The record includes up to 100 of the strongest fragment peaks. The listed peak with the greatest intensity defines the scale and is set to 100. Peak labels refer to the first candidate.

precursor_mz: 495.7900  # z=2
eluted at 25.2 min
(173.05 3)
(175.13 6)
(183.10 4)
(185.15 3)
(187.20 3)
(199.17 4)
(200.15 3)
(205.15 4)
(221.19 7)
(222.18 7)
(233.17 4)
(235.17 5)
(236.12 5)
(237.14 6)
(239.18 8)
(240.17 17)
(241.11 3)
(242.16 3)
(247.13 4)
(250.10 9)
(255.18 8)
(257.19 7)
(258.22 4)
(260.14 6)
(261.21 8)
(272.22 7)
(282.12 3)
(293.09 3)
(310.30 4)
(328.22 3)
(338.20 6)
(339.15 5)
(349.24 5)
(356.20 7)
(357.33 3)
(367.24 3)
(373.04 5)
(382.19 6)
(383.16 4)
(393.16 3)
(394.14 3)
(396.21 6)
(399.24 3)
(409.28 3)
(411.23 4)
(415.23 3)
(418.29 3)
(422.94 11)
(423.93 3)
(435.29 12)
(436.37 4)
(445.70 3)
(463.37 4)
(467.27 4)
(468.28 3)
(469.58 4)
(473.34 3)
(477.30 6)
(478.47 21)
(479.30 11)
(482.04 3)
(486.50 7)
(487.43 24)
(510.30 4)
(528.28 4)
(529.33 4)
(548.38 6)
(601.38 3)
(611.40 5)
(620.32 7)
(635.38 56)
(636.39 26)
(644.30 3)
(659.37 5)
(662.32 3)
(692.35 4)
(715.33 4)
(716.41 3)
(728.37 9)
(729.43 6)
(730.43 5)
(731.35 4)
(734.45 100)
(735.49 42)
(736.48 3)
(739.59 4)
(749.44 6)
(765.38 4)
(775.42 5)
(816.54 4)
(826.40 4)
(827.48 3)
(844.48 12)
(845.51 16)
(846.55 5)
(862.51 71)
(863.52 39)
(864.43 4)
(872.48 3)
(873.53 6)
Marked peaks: [(175.13, "y1"), (272.22, "y2"), (435.29, "y3"), (548.38, "y4"), (635.38, "y5"), (734.45, "y6"), (862.51, "y7"), (257.19, "b2"), (356.20, "b3"), (816.54, "b7"), (255.18, "y2-NH3"), (844.48, "y7-H2O"), (845.51, "y7-NH3"), (422.94, "y7-H2O(2+)"), (239.18, "b2-H2O"), (240.17, "b2-NH3"), (338.20, "b3-H2O"), (328.22, "a3"), (436.37, "y3+i"), (636.39, "y5+i"), (735.49, "y6+i"), (846.55, "y7-NH3+i"), (863.52, "y7+i")]
Plausible peptides: {"KQVSIYPR": 0.99}
Modified residues: none; Precursor error: -0.4 ppm; Explained intensity: 55%; Order not fixed by the main ion series: none

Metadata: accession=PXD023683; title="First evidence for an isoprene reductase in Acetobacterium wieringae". Sample conditions: organism: enrichment culture (Acetobacterium wieringae and Comamonas sp.); material: cells; medium: H2/bicarbonate minimal medium; treatment: no isoprene; time: 10 days. The digesting enzyme was trypsin. Fragmentation was carried out by HCD, with Orbitrap Fusion Lumos as the instrument. MS2 resolution: low (0.5 m/z tolerance).